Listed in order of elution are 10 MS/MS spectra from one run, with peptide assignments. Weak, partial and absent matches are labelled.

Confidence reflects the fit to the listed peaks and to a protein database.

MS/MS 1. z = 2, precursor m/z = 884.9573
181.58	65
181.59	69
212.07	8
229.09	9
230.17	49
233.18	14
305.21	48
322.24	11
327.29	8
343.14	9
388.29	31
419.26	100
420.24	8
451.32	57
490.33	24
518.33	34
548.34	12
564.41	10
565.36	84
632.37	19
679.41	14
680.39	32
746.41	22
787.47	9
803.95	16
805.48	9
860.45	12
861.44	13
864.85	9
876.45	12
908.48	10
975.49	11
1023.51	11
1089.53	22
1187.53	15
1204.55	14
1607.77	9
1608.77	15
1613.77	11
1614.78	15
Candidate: [TMTpro]-NVNNNNDN[Deamidated]NK[TMTpro]
Est. probability: 90%
Alternatives: [TMTpro]-NVNNN[Deamidated]NDNNK[TMTpro] 5%
Same sequence; the site is what is uncertain.
Modified residues: a TMTpro tag on the N-terminus, deamidation on N8 and a TMTpro tag on K10
Monoisotopic mass: 1767.8997 Da
Intensity explained: 56%
Peak assignments, taking the likeliest candidate:
419.26  b1
565.36  y2
451.32  y1
305.21  intact tag
518.33  b2
680.39  y3
490.33  a2
1089.53  b7
746.41  b4
632.37  b3
1187.53  b8-NH3
1204.55  b8
860.45  b5
876.45  parent-NH3^2
548.34  y2-NH3
1023.51  y6
229.09  int. NN
343.14  int. NNN

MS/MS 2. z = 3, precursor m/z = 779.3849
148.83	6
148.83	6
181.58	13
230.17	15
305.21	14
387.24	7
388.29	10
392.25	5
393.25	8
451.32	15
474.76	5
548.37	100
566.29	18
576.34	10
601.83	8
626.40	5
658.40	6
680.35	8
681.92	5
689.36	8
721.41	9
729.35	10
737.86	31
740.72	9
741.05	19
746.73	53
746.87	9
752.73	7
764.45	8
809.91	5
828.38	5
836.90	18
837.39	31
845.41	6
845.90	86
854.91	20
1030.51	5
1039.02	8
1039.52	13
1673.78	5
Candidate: [TMTpro]-RDRSENS[Phospho]VENTDPK[TMTpro] as its M+1 isotope
Est. probability: 80%
Peak assignments:
548.37  y2
845.90  b12-H3PO4^2 13C
566.29  b7-H3PO4^2
451.32  y1
305.21  intact tag
576.34  b2
680.35  b9-H3PO4^2
764.45  y4
845.41  b12-H3PO4^2
474.76  b5^2

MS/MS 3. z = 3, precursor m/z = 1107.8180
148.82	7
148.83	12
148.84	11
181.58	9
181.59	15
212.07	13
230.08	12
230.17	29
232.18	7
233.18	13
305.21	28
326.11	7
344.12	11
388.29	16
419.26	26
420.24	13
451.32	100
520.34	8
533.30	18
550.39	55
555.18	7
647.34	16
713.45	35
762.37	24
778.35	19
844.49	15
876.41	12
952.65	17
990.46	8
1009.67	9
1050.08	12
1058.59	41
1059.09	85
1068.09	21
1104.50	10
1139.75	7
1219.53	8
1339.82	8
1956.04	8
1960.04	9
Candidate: [TMTpro]-NNNDNNNDNNDNNDNNNDNMYVK[TMTpro] as its M+1 isotope
Est. probability: 85%
Modified residues: a TMTpro tag on the N-terminus and a TMTpro tag on K23
Monoisotopic mass: 3319.4277 Da
Intensity explained: 48%
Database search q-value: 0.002
Peak assignments:
451.32  y1
550.39  y2
713.45  y3
305.21  intact tag
419.26  b1
762.37  b4
533.30  b2
647.34  b3
844.49  y4
230.08  int. ND
876.41  b5
344.12  int. NND
1104.50  b7
1219.53  b8
990.46  b6

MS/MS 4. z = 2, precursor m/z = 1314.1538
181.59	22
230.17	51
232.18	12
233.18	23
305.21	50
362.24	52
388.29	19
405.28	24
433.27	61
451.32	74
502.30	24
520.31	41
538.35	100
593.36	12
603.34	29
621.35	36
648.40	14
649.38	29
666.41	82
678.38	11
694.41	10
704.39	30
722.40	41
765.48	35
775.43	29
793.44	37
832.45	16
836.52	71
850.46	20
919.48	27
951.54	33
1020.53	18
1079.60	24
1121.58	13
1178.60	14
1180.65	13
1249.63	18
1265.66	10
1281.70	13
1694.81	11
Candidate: [TMTpro]-GASTTAGS[Phospho]TTGATTGANAVQSK[TMTpro]
Est. probability: 70%
Alternatives: [TMTpro]-GASTTAGST[Phospho]TGATTGANAVQSK[TMTpro] 10%; [TMTpro]-GASTTAGSTT[Phospho]GATTGANAVQSK[TMTpro] 10%
Same sequence; the site is what is uncertain.
Peak assignments, taking the likeliest candidate:
538.35  y2
666.41  y3
451.32  y1
836.52  y5
433.27  b2
362.24  b1
305.21  intact tag
520.31  b3
722.40  b5
793.44  b6
621.35  b4
765.48  y4
704.39  b5-H2O
649.38  y3-NH3
603.34  b4-H2O
775.43  b6-H2O
919.48  b8-H3PO4
502.30  b3-H2O
405.28  a2
850.46  b7
1249.63  b12-H3PO4
1020.53  b9-H3PO4
832.45  b7-H2O
648.40  y3-H2O
1178.60  b11-H3PO4
1121.58  b10-H3PO4
593.36  a4
694.41  a5

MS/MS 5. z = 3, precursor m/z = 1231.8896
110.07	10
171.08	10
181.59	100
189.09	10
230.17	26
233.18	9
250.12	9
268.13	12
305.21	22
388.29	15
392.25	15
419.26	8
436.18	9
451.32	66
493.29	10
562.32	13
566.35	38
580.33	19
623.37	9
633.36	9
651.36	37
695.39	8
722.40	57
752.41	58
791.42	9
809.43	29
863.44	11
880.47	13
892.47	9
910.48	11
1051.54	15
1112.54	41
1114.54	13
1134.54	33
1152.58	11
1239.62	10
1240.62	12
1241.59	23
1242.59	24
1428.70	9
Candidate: [TMTpro]-STSAASTSDEIS[Phospho]GSEGPSTESTSTGNQGEDK[TMTpro] as its M+1 isotope
Est. probability: 20%
Alternatives: [TMTpro]-STSAASTSDELS[Phospho]GSEGPSTESTSTGNQGEDK[TMTpro] as its M+1 isotope 20%; [TMTpro]-STSAASTSDEISGSEGPSTES[Phospho]TSTGNQGEDK[TMTpro] as its M+1 isotope 15%; [TMTpro]-STSAASTSDEISGS[Phospho]EGPSTESTSTGNQGEDK[TMTpro] as its M+1 isotope 15%
Peak assignments, taking the likeliest candidate:
451.32  y1
752.41  y4
722.40  b5
1112.54  b9
566.35  y2
651.36  b4
809.43  b6
1242.59  b10 13C
1241.59  b10
305.21  intact tag
580.33  b3
1051.54  y7
392.25  b1
562.32  b3-H2O
880.47  y5
1240.62  y9 13C
863.44  y5-NH3
910.48  b7
1152.58  y8
1239.62  y9
493.29  b2
171.08  int. TS-H2O
189.09  int. TS
623.37  a4
633.36  b4-H2O
791.42  b6-H2O
892.47  b7-H2O
695.39  y3

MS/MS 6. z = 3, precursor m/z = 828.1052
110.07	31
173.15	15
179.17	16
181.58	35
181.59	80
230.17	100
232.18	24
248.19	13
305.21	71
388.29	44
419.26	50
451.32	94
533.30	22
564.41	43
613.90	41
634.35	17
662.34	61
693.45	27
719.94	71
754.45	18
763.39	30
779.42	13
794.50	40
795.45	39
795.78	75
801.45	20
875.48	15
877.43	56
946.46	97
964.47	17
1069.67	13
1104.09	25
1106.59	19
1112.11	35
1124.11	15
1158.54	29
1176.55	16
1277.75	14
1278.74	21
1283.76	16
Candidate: [TMTpro]-NNETNS[Phospho]PN[Deamidated]K[TMTpro]TELK[TMTpro]
Est. probability: 90%
Modified residues: a TMTpro tag on the N-terminus, phosphorylation on S6, deamidation on N8, a TMTpro tag on K9 and a TMTpro tag on K13
Monoisotopic mass: 2481.2934 Da
Intensity explained: 61%
Peak assignments:
946.46  b6-H3PO4
451.32  y1
795.78  parent-H3PO4^3 13C
305.21  intact tag
719.94  y7^2
662.34  b3
877.43  b5
419.26  b1
564.41  y2
613.90  y5^2
794.50  y4
795.45  parent-H3PO4^3
763.39  b4
1158.54  b8-H3PO4
693.45  y3
533.30  b2
754.45  y8-H3PO4^2
634.35  a3
875.48  int. PN[Deamidated]K[TMTpro]TE

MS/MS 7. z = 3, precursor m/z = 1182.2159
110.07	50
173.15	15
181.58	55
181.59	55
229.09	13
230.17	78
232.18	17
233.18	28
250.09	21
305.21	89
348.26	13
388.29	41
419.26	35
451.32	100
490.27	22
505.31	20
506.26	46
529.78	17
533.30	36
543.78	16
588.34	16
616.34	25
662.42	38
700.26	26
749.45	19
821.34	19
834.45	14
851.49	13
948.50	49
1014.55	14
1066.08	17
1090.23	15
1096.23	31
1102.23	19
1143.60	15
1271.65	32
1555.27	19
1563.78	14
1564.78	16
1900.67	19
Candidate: [TMTpro]-EEGTINHINNNTDMENINENNS[Phospho]PNK[TMTpro] as its M+1 isotope
Est. probability: 30%
Alternatives: [TMTpro]-EEGTINHINNNT[Phospho]DMENINENNSPNK[TMTpro] as its M+1 isotope 25%
Same sequence; the site is what is uncertain.
Peak assignments, taking the likeliest candidate:
451.32  y1
305.21  intact tag
110.07  H immonium
948.50  b6
662.42  y3
834.45  b5

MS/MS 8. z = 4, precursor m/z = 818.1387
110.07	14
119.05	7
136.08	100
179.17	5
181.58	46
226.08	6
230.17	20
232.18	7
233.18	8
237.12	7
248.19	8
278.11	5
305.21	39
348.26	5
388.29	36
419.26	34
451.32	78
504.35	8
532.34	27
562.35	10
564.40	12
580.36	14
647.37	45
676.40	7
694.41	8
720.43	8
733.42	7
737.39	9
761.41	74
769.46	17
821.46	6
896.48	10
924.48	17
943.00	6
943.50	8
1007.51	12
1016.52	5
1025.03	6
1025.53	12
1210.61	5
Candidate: [TMTpro]-NLDNYTYNEK[TMTpro]VS[Phospho]DYS[Phospho]NEK[TMTpro] as its M+1 isotope
Est. probability: 45%
Alternatives: [TMTpro]-NLDNYTYNEK[TMTpro]VSDY[Phospho]S[Phospho]NEK[TMTpro] as its M+1 isotope 20%; [TMTpro]-NLDNYTYNEK[TMTpro]VS[Phospho]DY[Phospho]SNEK[TMTpro] as its M+1 isotope 10%; [TMTpro]-NLDNYTY[Phospho]NEK[TMTpro]VSDYS[Phospho]NEK[TMTpro] as its M+1 isotope 10%
Same sequence; the site is what is uncertain.
Peak assignments, taking the likeliest candidate:
136.08  Y immonium
451.32  y1
761.41  b4
647.37  b3
305.21  intact tag
419.26  b1
532.34  b2
924.48  b5
580.36  y2
1025.53  b6
1007.51  b6-H2O
562.35  y2-H2O
896.48  a5
694.41  y3
504.35  a2
676.40  y3-H2O
733.42  a4
278.11  int. NY

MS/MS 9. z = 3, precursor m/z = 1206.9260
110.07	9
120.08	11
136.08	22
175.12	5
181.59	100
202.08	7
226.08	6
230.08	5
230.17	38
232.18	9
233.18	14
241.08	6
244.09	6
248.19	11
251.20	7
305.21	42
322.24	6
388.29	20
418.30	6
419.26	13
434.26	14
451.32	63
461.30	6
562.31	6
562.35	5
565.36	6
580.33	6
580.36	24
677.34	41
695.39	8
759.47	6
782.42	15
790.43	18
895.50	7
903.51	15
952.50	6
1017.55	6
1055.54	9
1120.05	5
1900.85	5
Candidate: [TMTpro]-EQDIINVK[TMTpro]S[Phospho]C[Carbamidomethyl]DDDDIIC[Carbamidomethyl]LSDEK[TMTpro] as its M+2 isotope
Est. probability: 99%
Modified residues: a TMTpro tag on the N-terminus, a TMTpro tag on K8, phosphorylation on S9, carbamidomethylation on C10, carbamidomethylation on C17 and a TMTpro tag on K22
Monoisotopic mass: 3615.7507 Da
Intensity explained: 45%
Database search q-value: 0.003
Peak assignments:
451.32  y1
305.21  intact tag
677.34  b3
580.36  y2
790.43  b4
903.51  b5
782.42  y4
434.26  b1
1055.54  y6
695.39  y3
895.50  y5
1017.55  b6
562.31  b2
562.35  y2-H2O

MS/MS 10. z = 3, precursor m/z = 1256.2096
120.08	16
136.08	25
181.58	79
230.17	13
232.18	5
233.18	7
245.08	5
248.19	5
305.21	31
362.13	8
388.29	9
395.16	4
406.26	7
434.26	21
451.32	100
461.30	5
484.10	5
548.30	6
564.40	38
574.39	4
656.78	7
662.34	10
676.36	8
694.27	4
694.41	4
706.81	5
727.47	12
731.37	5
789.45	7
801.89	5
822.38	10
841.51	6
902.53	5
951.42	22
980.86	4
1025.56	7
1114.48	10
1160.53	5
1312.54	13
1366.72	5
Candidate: [TMTpro]-ENNC[Carbamidomethyl]EYT[Phospho]DVDETSNVFNNLS[Phospho]DNYIK[TMTpro] as its M+1 isotope
Est. probability: 85%
Alternatives: [TMTpro]-ENNC[Carbamidomethyl]EYTDVDETS[Phospho]NVFNNLS[Phospho]DNYIK[TMTpro] as its M+1 isotope 10%
Same sequence; the site is what is uncertain.
Modified residues: a TMTpro tag on the N-terminus, carbamidomethylation on C4, phosphorylation on T7, phosphorylation on S20 and a TMTpro tag on K25
Monoisotopic mass: 3764.6087 Da
Intensity explained: 63%
Peak assignments, taking the likeliest candidate:
451.32  y1
564.40  y2
305.21  intact tag
136.08  Y immonium
951.42  b5
434.26  b1
120.08  F immonium
1312.54  b8-H3PO4
727.47  y3
662.34  b3
1114.48  b6
822.38  b4
1025.56  y6-H3PO4
406.26  a1
548.30  b2
841.51  y4
245.08  int. DE
1366.72  y9-H3PO4

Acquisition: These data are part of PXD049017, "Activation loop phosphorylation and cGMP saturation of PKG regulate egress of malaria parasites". The sample was prepared from Plasmodium falciparum 3D7. The proteins had been digested by trypsin. The instrument was Orbitrap Eclipse, and the fragmentation method was HCD.